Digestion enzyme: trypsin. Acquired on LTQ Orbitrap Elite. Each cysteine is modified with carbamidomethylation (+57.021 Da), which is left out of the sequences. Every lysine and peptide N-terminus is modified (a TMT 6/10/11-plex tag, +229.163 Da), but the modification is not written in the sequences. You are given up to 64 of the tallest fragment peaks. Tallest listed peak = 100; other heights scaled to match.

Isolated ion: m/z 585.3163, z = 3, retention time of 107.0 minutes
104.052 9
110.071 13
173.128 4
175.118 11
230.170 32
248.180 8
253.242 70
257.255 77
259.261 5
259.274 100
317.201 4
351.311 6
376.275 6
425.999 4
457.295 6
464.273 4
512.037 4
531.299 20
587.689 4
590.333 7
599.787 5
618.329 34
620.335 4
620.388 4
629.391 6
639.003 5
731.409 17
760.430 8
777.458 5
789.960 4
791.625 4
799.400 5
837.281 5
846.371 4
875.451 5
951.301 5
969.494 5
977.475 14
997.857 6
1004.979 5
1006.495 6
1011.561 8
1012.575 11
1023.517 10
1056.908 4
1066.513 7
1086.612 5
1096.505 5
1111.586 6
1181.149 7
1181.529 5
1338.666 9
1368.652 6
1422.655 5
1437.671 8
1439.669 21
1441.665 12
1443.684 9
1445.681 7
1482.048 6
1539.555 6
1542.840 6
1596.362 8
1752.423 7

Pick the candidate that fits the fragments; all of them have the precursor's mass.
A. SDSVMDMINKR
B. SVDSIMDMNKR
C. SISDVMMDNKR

B, namely SVDSIMDMNKR. Ion matches (b and y): 3 for A, 9 for B and 4 for C.

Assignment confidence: high, 99%
Fragment matches:
175.118 y1 +R
777.458 y4 +MNK
1023.517 y6 +MD
1338.666 y9 +DSI
317.201 b1 +S
531.299 b3 +VD
618.329 b4 +S
731.409 b5 +I
977.475 b7 +MD
629.391 y3-NH3
760.430 y4-NH3
875.451 y5-NH3
1006.495 y6-NH3
590.333 a4
104.052 Imm-M
230.170 tag ion